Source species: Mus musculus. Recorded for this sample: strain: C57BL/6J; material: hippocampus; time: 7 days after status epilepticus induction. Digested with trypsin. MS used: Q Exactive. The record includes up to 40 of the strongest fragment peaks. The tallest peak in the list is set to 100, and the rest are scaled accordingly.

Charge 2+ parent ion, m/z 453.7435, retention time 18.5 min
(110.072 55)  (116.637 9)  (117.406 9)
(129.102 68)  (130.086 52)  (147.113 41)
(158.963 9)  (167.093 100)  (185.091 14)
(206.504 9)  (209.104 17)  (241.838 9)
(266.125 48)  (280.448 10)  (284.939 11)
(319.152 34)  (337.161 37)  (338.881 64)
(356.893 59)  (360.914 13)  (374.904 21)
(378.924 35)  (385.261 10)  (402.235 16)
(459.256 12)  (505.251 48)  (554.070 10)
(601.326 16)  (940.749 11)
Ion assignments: 147.113 is y1 +K; 402.235 is y4 +PSA; 266.125 is b2 +(+57.02)-HA; 337.161 is b3 +A; 505.251 is b5 +PA; 129.102 is y1-H2O; 130.086 is y1-NH3; 319.152 is b3-H2O; 167.093 is a1; 185.091 is int PS; 110.072 is Imm-H
Candidate: (+57.02)-HAAPAPSAK (confidence 45%) or H(+57.02)AAPAPSAK (confidence 25%) or anything else (confidence 30%)
These differ only in where the modification sits.